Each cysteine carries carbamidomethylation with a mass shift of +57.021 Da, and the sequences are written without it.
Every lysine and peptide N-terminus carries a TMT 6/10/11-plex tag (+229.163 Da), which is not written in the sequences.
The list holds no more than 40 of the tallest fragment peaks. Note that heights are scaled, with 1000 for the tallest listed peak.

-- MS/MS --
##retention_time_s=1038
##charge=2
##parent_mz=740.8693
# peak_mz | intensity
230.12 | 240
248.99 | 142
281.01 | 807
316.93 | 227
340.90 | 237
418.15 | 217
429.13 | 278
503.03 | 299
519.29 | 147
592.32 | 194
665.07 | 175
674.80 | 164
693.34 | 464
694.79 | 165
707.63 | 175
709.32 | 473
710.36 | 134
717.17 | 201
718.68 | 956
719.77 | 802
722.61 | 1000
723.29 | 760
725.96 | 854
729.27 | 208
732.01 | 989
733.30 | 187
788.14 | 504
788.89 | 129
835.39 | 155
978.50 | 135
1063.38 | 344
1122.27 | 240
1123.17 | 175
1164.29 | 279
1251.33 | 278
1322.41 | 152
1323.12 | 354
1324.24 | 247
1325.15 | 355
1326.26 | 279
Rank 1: STSSTPGMGSPSR
Match probability: 99%
Molecular formula: C56[13C]4H102N17[15N]O23S | Calculated monoisotopic mass: 1479.7190 Da | Backbone bonds with an ion: 6 of 12 | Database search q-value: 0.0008 | Taxon: Mus musculus | Neutral mass: 1479.724 Da | Residues the ladder does not order: P6-M8, G9-S10, P11-R13
Assigned peaks:
316.93: b1
340.90: y3-18
418.15: b2
429.13: y4-17
503.03: y5
592.32: b4
665.07: a5
693.34: b5
732.01: prec-18^2
788.14: y8
978.50: b8
1063.38: y11
1122.27: b10
1123.17: b10 13C
1164.29: y12

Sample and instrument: Organisms in this study: Homo sapiens and Mus musculus. Conditions of this sample: material: hippocampus; tmt channels: Ubqln2 knockout and wild type littermates mixed; method: TMT10-plex SPS-MS3, Orbitrap Fusion; fraction: 10. Proteins were subjected to digestion with trypsin. Ion dissociation was performed by CID. Expect fragment mass errors of up to 0.5 m/z.